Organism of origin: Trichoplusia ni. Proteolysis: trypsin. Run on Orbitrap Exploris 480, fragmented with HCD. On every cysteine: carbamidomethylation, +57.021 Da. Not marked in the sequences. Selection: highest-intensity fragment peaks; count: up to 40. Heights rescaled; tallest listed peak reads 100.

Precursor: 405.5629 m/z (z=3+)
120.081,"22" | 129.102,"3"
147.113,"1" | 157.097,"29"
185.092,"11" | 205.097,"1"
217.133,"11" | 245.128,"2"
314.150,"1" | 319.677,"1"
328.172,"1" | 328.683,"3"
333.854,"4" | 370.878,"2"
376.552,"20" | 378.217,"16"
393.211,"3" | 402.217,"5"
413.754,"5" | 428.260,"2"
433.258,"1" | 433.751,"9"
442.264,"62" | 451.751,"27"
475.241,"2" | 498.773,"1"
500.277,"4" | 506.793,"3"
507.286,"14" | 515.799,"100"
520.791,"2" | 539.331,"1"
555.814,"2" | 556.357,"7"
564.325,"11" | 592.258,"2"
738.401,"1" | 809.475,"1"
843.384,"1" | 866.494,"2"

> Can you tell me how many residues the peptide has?
A total of 12 residues.

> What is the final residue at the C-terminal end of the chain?
It is lysine (K).

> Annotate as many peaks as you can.
| m/z | ion |
|---|---|
| 147.113 | y1 +K |
| 556.357 | y5 |
| 413.754 | y8 2+ +GGR |
| 442.264 | y9 2+ +G |
| 515.799 | y10 2+ +F |
| 564.325 | y11 2+ +P |
| 376.552 | y11 3+ |
| 185.092 | b2 +SP |
| 129.102 | y1-H2O |
| 539.331 | y5-NH3 |
| 809.475 | y8-NH3 |
| 866.494 | y9-NH3 |
| 433.751 | y9-NH3 2+ |
| 507.286 | y10-NH3 2+ |
| 555.814 | y11-NH3 2+ |
| 314.150 | b3-H2O |
| 157.097 | a2 |
| 205.097 | internal FG |
| 217.133 | internal PF-CO |
| 245.128 | internal PF |
| 328.172 | internal GGGR |
| 120.081 | F immonium |

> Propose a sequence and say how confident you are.
SPFGGGRPGRVK [99%]